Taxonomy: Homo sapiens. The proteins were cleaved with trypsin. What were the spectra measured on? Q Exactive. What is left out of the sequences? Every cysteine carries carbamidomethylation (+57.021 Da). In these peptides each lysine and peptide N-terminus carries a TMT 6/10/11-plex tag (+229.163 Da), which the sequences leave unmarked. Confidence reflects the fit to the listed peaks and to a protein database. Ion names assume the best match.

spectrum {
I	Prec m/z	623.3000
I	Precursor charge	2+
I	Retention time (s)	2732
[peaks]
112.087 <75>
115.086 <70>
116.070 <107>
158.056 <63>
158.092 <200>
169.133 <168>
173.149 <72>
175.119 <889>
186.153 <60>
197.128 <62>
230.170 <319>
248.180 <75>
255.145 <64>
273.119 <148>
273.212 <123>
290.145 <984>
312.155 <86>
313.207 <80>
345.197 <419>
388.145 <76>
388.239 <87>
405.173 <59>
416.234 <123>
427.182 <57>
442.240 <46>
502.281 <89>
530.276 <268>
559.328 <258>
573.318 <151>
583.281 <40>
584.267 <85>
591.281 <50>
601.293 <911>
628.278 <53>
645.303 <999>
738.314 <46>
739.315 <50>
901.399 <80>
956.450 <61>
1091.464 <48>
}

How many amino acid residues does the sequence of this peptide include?
Residues: 9.

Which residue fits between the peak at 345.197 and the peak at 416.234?
Difference 71.037, in line with alanine (A) (residue mass 71.037).

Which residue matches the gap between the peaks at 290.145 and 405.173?
The separation is 115.028, consistent with aspartate (D) at residue mass 115.027.

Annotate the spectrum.
175.119 (y1), 290.145 (y2), 405.173 (y3), 601.293 (y5), 901.399 (y8), 345.197 (b1), 416.234 (b2), 530.276 (b3), 645.303 (b4), 956.450 (b7), 158.092 (y1-NH3), 273.119 (y2-NH3), 388.145 (y3-NH3), 583.281 (y5-H2O), 584.267 (y5-NH3), 628.278 (b4-NH3), 388.239 (a2), 502.281 (a3), 169.133 (int. PV-CO), 197.128 (int. PV), 312.155 (int. DPV), 427.182 (int. DPVD), 112.087 (R-NH3 immonium), 230.170 (whole tag)

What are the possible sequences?
#1 DANDPVDDR (confidence 99%)

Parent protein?
Pre-mRNA-processing factor 6 (PRPF6, O94906), residues 39 to 47.

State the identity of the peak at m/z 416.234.
m/z 416.234 corresponds to b2, i.e. the first 2 residues (DA), charge 1+.

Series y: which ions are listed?
y1, y2, y3, y5 and y8.

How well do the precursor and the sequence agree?
The computed m/z is 623.2991; the error is therefore +1.5 ppm.